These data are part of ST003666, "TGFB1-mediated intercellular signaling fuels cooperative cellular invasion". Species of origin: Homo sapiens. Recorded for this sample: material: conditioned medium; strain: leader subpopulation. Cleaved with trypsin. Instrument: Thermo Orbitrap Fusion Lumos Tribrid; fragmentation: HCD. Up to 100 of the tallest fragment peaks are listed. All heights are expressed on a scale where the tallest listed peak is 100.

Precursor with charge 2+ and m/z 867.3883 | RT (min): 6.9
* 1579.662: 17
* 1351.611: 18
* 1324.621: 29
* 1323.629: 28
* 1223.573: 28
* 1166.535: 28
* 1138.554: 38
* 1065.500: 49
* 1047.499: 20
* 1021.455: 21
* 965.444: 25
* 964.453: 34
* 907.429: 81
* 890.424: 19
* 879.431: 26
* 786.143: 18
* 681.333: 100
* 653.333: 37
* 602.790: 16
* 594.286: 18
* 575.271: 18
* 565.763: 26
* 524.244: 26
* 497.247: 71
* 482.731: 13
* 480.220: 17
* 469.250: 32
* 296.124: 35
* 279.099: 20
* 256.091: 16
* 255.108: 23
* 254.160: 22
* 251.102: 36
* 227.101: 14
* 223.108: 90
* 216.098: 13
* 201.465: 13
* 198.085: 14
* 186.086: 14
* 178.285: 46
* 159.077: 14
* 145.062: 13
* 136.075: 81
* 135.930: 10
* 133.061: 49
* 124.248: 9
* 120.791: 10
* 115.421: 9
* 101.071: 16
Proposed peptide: RPGGEPSPEGTTGQSYN (confidence 99%)
Modified residues: none | Formula: C71H108N22O29 | Theoretical neutral mass: 1732.7653 Da | Error: -1.8 ppm | Bond coverage: 11 of 16 | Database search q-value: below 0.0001 | Species: Homo sapiens | Termini: one end was not made by the enzyme
Annotated peaks:
mz,ion
101.071,immonium Q
133.061,y1+
136.075,immonium Y
159.077,int GT
186.086,int GQ
216.098,int QS
223.108,int SY-CO
251.102,int SY
254.160,b2+
279.099,y2-NH3+
296.124,y2+
469.250,a5+
480.220,b5-NH3+
482.731,b10++
497.247,b5+
524.244,b11-H2O++
575.271,b12-NH3++
653.333,a7+
681.333,b7+
879.431,a9+
907.429,b9+
964.453,b10+
1047.499,b11-H2O+
1065.500,b11+
1138.554,a12+
1166.535,b12+
1223.573,b13+
1323.629,a14+
1324.621,a14+ 13C
1351.611,b14+